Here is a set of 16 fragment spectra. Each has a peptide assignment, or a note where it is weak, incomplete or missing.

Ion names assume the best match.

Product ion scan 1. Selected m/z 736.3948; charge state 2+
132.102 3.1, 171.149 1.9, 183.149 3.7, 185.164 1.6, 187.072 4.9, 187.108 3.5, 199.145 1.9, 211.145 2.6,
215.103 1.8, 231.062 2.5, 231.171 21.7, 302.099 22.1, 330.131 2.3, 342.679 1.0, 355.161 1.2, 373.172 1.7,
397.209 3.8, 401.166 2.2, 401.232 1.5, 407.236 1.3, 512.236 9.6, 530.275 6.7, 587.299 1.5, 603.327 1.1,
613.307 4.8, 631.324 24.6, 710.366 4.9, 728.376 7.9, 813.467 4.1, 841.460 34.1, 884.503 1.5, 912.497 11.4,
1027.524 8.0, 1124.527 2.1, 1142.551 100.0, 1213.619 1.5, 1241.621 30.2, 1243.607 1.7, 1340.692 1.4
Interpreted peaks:
  132.102 y1
  231.171 y2
  401.232 b3
  530.275 b4
  631.324 b5
  728.376 b6
  841.460 b7
  912.497 b8
  1027.524 b9
  1142.551 b10
  1241.621 b11
  1340.692 b12
  613.307 b5-H2O
  710.366 b6-H2O
  603.327 a5
  813.467 a7
  884.503 a8
  1213.619 a11
  171.149 internal VV-CO
  183.149 internal PI-CO
  187.072 internal AD
  187.108 internal DV-CO
  199.145 internal VV
  211.145 internal PI
  215.103 internal DV
  231.062 internal DD
  302.099 internal ADD
  330.131 internal DDV
  397.209 internal PIAD
  401.166 internal ADDV
  512.236 internal PIADD
Sequences that fit: {"RIMETPIADDVVL": "99%"}
Modified residues: none; Elemental formula: C64H110N16O21S; Precursor error: -0.1 ppm; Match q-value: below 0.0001; Measured neutral mass: 1470.775 Da

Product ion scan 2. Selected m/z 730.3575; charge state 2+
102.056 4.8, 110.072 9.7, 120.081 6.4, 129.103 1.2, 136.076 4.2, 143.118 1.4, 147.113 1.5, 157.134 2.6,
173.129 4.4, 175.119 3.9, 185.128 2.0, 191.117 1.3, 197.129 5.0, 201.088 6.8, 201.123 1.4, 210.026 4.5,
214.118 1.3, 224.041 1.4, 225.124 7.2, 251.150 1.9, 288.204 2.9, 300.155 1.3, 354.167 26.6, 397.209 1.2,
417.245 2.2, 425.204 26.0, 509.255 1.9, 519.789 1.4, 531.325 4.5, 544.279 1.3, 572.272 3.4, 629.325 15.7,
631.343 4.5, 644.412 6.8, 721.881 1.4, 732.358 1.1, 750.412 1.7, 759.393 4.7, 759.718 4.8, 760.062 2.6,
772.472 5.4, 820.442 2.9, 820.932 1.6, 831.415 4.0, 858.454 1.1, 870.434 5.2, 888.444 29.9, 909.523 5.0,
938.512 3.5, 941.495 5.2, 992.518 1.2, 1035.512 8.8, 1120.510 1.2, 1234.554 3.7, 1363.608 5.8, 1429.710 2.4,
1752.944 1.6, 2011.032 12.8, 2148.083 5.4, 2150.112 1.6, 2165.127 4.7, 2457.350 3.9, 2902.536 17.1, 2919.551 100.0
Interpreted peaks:
  175.119 y1
  288.204 y2
  417.245 y3
  629.325 y5
  831.415 y7
  888.444 y8
  1035.512 y9
  225.124 b2
  354.167 b3
  425.204 b4
  572.272 b5
  870.434 y8-H2O
  509.255 y9-H2O^2+
  197.129 a2
  397.209 a4
  544.279 a5
  300.155 internal TTP
  102.056 imm E
  120.081 imm F
Sequences that fit: {"[Gln->pyro-Glu]-QIEAFGTTPDELR": "99%"}
Modified residues: cyclisation to pyroglutamate on the N-terminus; Elemental formula: C64H98N16O23; Precursor error: +0.9 ppm; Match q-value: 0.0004; Measured neutral mass: 1458.700 Da

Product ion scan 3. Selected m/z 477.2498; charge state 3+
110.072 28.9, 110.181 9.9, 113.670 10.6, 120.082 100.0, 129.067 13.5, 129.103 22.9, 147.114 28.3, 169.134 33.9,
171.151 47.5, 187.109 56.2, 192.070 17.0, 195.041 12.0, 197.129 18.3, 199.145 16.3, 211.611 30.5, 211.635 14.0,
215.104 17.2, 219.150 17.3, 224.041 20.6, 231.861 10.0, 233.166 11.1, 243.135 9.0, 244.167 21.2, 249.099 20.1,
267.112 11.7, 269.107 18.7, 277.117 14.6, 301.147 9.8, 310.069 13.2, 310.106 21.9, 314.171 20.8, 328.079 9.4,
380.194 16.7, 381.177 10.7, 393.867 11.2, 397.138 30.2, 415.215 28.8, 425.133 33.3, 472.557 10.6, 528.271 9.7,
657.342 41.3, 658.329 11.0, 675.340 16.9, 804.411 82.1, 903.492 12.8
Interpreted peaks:
  147.114 y1
  244.167 y2
  215.104 b2
  528.271 b5
  129.103 y1-H2O
  657.342 y6-H2O
  658.329 y6-NH3
  187.109 a2
Sequences that fit: {"DVLEAVQMSVNPK": "90%"}
Modified residues: none; Elemental formula: C61H104N16O21S; Precursor error: -0.5 ppm; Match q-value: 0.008; Measured neutral mass: 1428.728 Da

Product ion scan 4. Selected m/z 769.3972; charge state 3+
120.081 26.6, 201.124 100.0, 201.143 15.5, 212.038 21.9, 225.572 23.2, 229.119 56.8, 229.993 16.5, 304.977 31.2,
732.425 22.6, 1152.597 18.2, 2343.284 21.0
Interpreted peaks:
  732.425 y7
  1152.597 y11
  229.119 b2
  201.124 a2
  120.081 imm F
Sequences that fit: {"DLLDDVADVVVTDGFTGNVTLK": "60%"}
Measured neutral mass: 2305.170 Da

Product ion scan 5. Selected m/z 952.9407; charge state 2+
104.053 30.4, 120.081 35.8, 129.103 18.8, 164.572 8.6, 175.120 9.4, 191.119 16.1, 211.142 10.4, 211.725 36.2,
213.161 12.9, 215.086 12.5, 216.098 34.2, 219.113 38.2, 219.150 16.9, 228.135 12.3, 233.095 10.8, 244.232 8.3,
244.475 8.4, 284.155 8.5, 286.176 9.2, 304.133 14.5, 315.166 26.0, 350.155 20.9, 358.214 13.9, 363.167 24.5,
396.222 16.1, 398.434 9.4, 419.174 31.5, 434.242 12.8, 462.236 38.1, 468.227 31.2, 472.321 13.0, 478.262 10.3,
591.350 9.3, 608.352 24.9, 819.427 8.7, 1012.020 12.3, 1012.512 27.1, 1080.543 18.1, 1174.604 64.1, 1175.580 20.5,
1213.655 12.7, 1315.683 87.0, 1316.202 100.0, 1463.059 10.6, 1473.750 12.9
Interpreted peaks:
  478.262 y4
  591.350 y5
  1174.604 y10
  219.113 b2
  350.155 b3
  129.103 y1-H2O
  191.119 a2
  358.214 internal LLM
  104.053 imm M
  120.081 imm F
Sequences that fit: {"AFMYSMPDAWNLLMSK": "90%"}
Modified residues: none; Elemental formula: C87H129N19O23S3; Precursor error: -0.1 ppm; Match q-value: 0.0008; Measured neutral mass: 1903.867 Da

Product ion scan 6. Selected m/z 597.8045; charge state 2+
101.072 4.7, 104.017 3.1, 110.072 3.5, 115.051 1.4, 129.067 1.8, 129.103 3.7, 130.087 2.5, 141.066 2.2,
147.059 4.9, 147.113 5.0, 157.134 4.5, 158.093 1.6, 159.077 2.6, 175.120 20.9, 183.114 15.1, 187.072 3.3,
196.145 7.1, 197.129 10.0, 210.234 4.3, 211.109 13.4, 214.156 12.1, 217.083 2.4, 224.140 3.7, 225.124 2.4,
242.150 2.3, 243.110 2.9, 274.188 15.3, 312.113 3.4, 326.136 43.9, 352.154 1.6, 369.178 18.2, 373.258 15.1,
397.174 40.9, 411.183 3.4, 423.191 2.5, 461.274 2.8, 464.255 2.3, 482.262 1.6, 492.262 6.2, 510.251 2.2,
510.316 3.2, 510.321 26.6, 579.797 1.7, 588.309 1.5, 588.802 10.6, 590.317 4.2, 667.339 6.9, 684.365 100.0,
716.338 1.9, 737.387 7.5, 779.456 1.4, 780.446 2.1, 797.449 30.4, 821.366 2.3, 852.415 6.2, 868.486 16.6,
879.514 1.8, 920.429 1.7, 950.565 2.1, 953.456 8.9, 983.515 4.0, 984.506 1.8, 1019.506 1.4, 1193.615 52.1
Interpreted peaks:
  147.113 y1
  461.274 y4
  590.317 y5
  737.387 y6
  852.415 y7
  953.456 y8
  242.150 b2
  129.103 y1-H2O
  130.087 y1-NH3
  224.140 b2-H2O
  225.124 b2-NH3
  101.072 a1
  214.156 a2
  588.802 precursor-H2O^2+
Sequences that fit: {"QLTDFENSLK": "90%"}
Modified residues: none; Elemental formula: C52H83N13O19; Precursor error: +1.4 ppm; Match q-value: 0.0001; Measured neutral mass: 1193.594 Da

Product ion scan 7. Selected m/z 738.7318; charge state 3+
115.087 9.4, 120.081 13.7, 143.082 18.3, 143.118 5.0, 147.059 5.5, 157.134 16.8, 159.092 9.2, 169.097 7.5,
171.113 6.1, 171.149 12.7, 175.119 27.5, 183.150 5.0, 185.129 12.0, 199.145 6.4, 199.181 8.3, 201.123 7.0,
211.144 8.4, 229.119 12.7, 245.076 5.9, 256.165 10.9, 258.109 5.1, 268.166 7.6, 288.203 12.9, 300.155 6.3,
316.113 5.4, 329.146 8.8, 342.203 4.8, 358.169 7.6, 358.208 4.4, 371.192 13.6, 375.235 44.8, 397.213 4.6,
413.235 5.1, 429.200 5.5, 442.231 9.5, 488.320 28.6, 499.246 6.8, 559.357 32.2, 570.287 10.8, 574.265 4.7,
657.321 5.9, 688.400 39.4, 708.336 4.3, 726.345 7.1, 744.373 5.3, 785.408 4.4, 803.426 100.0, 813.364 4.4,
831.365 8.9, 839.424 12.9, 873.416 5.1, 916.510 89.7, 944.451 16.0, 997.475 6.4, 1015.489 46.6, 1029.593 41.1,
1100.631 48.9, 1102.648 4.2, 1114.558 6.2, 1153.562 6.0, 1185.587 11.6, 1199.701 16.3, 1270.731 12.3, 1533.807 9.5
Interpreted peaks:
  175.119 y1
  288.203 y2
  375.235 y3
  488.320 y4
  559.357 y5
  688.400 y6
  803.426 y7
  916.510 y8
  1029.593 y9
  1100.631 y10
  1199.701 y11
  1270.731 y12
  143.082 b2
  256.165 b3
  371.192 b4
  442.231 b5
  499.246 b6
  570.287 b7
  657.321 b8
  831.365 b9
  944.451 b10
  1015.489 b11
  1114.558 b12
  1185.587 b13
  358.208 y3-NH3
  997.475 b11-H2O
  115.087 a2
  143.118 internal AV-CO
  157.134 internal AL-CO
  171.113 internal AV
  185.129 internal AL
  201.123 internal IS
  229.119 internal LD
  245.076 internal DE
  300.155 internal ALD
  316.113 internal DEA
  342.203 internal ILD
  429.200 internal LDEA
Sequences that fit: {"AALDAGASC[+71.0371]LAVAILDEAISLR": "90%"}
Measured neutral mass: 2213.174 Da

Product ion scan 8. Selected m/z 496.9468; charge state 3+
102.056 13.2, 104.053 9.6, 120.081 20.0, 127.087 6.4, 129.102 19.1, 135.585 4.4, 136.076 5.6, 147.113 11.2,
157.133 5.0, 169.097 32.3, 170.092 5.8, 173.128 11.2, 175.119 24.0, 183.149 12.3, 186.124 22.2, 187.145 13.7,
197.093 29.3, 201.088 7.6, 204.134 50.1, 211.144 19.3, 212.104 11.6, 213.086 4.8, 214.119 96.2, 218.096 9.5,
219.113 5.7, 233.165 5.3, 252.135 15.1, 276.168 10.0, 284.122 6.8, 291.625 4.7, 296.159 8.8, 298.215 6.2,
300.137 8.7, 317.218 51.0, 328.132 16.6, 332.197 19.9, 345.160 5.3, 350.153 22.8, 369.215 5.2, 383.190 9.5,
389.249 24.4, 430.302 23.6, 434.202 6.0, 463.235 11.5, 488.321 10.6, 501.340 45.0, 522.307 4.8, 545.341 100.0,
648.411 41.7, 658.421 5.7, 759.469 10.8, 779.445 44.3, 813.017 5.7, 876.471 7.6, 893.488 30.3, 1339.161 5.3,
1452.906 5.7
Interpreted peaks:
  175.119 y1
  276.168 y2
  389.249 y3
  488.321 y4
  545.341 y5
  658.421 y6
  759.469 y7
  201.088 b2
  186.124 y3-H2O^2+
  296.159 b3-H2O
  383.190 b4-H2O
  102.056 a1
Sequences that fit: {"EALSSLETLGVITR": "99%"}
Modified residues: none; Elemental formula: C64H113N17O23; Precursor error: -0.6 ppm; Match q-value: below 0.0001; Measured neutral mass: 1487.819 Da

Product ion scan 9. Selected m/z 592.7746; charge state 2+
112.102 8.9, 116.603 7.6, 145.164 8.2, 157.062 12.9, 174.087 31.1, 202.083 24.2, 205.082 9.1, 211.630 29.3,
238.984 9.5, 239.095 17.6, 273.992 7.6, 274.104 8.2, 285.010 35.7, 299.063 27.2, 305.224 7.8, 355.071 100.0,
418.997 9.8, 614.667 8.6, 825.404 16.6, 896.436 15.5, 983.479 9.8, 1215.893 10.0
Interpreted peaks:
  825.404 y7
  896.436 y8
  983.479 y9
  202.083 b2
  174.087 a2
Sequences that fit: {"NSSASYEEAVK": "90%"}
Modified residues: none; Elemental formula: C49H77N13O21; Precursor error: -0.9 ppm; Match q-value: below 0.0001; Measured neutral mass: 1183.535 Da

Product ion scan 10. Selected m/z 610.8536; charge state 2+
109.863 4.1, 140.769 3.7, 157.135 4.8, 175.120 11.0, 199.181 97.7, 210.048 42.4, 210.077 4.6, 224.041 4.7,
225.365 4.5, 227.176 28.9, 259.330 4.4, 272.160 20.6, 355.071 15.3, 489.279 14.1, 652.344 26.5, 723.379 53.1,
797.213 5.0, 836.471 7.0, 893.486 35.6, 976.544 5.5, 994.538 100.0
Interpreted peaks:
  175.120 y1
  489.279 y4
  652.344 y5
  723.379 y6
  836.471 y7
  893.486 y8
  994.538 y9
  227.176 b2
  199.181 a2
  272.160 internal ITG
Sequences that fit: {"LITGLAYSVQR": "99%"}
Modified residues: none; Elemental formula: C55H93N15O16; Precursor error: +0.1 ppm; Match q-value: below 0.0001; Measured neutral mass: 1219.693 Da

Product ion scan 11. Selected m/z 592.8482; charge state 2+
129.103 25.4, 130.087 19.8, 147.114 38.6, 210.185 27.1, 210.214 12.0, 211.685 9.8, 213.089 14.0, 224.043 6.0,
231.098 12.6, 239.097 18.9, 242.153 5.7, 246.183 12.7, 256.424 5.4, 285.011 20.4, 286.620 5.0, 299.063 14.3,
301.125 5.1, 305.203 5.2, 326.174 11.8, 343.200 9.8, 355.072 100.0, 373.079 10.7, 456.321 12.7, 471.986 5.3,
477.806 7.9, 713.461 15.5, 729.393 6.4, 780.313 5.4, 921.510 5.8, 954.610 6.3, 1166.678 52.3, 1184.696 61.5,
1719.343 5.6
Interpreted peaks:
  147.114 y1
  246.183 y2
  456.321 y4
  713.461 y6
  954.610 y8
  477.806 y8^2+
  231.098 b2
  129.103 y1-H2O
  130.087 y1-NH3
  213.089 b2-H2O
  326.174 b3-H2O
  921.510 b8-H2O
  1184.696 precursor
  343.200 internal TLQ
Sequences that fit: {"ETLQKEPLVK": "99%"}
Modified residues: none; Elemental formula: C53H93N13O17; Precursor error: +0.5 ppm; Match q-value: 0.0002; Measured neutral mass: 1183.682 Da

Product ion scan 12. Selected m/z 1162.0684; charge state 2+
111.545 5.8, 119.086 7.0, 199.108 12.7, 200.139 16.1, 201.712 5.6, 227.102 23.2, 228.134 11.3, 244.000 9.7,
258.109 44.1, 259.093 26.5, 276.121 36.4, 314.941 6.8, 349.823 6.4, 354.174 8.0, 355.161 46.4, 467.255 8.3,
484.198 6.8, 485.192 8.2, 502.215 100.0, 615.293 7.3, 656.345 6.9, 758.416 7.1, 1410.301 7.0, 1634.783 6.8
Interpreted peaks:
  276.121 y2
  502.215 y4
  615.293 y5
  228.134 b2
  258.109 y2-H2O
  259.093 y2-NH3
  484.198 y4-H2O
  485.192 y4-NH3
  200.139 a2
  199.108 internal EP-CO
  227.102 internal EP
  354.174 internal PQQ
  355.161 internal EPQ
Sequences that fit: {"NLEEPQQLLETLADNLPEQE": "60%"}
Measured neutral mass: 2322.122 Da

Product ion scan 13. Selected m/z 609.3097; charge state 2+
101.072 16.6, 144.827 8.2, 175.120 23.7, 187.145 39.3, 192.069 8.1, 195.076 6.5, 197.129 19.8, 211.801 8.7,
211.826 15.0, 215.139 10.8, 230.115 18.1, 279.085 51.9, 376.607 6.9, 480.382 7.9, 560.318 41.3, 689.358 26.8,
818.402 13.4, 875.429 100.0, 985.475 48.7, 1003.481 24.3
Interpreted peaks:
  175.120 y1
  560.318 y5
  689.358 y6
  818.402 y7
  875.429 y8
  1003.481 y9
  215.139 b2
  985.475 y9-H2O
  197.129 b2-H2O
  187.145 a2
  230.115 internal TQ
  101.072 imm Q
Sequences that fit: {"ITQGEEGSQIR": "99%"}
Modified residues: none; Elemental formula: C49H84N16O20; Precursor error: +0.1 ppm; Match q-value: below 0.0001; Measured neutral mass: 1216.605 Da

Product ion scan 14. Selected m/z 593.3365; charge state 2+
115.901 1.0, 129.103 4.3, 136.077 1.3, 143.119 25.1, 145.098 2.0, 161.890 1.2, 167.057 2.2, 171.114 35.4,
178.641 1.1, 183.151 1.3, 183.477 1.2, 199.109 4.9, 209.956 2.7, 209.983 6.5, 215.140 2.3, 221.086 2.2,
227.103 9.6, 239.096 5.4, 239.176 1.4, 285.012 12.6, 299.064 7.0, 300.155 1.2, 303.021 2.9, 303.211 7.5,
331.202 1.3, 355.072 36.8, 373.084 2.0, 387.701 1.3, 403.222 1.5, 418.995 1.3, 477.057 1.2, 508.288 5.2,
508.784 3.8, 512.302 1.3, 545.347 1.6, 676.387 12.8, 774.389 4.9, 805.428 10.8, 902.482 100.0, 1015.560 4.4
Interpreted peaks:
  303.211 y2
  545.347 y4
  676.387 y5
  805.428 y6
  403.222 y6^2+
  902.482 y7
  1015.560 y8
  508.288 y8^2+
  171.114 b2
  129.103 y1-H2O
  143.119 a2
  199.109 internal PE-CO
  227.103 internal PE
Sequences that fit: {"AVLPEMIERK": "99%"}
Modified residues: none; Elemental formula: C52H92N14O15S; Precursor error: -0.2 ppm; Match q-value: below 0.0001; Measured neutral mass: 1184.658 Da

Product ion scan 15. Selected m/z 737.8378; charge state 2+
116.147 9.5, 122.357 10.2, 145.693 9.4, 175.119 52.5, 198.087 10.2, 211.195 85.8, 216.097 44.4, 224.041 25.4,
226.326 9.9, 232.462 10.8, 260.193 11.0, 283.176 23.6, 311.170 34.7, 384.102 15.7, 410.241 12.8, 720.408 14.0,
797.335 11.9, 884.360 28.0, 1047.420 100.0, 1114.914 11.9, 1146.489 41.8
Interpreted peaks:
  175.119 y1
  884.360 y7
  1047.420 y8
  1146.489 y9
  216.097 b3
  198.087 b3-H2O
  311.170 b4-H2O
  410.241 b5-H2O
Sequences that fit: {"GGTLVYSTC[+71.0371]TMDR": "90%"}
Measured neutral mass: 1473.661 Da

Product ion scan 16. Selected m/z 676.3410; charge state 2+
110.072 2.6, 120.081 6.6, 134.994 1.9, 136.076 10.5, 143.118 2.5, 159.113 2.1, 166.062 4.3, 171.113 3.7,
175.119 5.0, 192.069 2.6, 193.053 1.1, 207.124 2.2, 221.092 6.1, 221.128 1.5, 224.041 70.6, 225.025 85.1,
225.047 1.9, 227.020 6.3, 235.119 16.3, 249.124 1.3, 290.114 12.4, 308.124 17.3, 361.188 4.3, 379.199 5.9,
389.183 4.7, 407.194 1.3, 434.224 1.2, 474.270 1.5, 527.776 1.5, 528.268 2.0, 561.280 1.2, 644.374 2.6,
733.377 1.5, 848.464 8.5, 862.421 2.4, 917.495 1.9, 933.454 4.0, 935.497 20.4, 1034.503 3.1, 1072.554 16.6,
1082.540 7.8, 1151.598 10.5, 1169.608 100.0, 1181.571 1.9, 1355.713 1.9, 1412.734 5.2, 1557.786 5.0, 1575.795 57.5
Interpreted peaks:
  434.224 y4
  733.377 y7
  862.421 y8
  933.454 y9
  1034.503 y10
  1181.571 y11
  171.113 b2
  143.118 a2
  120.081 imm F
Sequences that fit: {"VAFTAEEAVESAK": "90%"}
Modified residues: none; Elemental formula: C59H94N14O22; Precursor error: +0.5 ppm; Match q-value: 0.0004; Measured neutral mass: 1350.667 Da

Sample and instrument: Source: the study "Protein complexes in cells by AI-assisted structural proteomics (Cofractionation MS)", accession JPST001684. The biological material was derived from Bacillus subtilis subsp. subtilis str. 168. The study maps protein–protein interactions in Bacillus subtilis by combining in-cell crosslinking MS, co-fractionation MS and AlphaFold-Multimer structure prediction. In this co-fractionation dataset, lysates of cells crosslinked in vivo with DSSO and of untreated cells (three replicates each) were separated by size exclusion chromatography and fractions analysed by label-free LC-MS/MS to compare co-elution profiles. Digestion: trypsin. Data were collected on Q Exactive.